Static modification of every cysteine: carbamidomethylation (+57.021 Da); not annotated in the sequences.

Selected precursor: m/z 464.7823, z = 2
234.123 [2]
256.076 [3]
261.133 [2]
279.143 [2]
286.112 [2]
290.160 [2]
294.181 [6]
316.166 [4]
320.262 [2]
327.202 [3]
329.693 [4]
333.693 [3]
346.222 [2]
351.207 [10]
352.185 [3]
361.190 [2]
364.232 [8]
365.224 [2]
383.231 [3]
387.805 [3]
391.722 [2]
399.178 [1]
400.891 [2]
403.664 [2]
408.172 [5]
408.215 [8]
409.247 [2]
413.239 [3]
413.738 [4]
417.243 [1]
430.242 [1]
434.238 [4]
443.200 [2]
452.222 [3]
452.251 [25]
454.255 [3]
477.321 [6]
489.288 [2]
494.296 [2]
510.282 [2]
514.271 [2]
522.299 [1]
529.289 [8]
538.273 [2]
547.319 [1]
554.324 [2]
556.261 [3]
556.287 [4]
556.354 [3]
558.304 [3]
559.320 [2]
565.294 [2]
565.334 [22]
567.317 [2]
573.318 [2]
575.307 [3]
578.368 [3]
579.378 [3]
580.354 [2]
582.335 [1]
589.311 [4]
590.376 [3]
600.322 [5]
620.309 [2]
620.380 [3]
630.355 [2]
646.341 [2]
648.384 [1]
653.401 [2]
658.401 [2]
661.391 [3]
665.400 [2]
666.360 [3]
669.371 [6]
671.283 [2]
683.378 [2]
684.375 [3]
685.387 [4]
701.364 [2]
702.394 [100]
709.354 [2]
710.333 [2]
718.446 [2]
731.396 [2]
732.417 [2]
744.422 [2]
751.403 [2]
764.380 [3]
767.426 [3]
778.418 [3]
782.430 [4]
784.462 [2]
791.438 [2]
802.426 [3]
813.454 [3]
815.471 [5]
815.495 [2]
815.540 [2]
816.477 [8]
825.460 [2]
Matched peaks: y2 +FK 294.18, y3 +G 351.21, y4 +T 452.25, y5 +L 565.33, y6 +H 702.39, y7 +L 815.47, b3 +LLH 364.23, b4 +L 477.32, b5 +T 578.37, y4-18 434.24, y5-18 547.32, y6-18 684.38, b3-18 346.22
Potential peptides:
  LLHLTGFK (99%)
Modified residues: none; Precursor error: -4.5 ppm; Share of listed intensity explained: 46%; Backbone bonds with an ion: 6 of 7; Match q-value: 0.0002; Protein match: Transketolase (CCNA_03735, A0A0H3CFS6); Protein positions: 75-82; Organism: Caulobacter vibrioides; Cleavage: one end was not made by the enzyme; Order not fixed by the main ion series: F7-K8

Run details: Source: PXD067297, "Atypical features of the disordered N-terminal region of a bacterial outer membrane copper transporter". Organism of origin: Caulobacter vibrioides NA1000. Experimental condition: strain: NA1000; medium: PYE. The sample was digested using trypsin. The mass spectrometer was timsTOF Pro.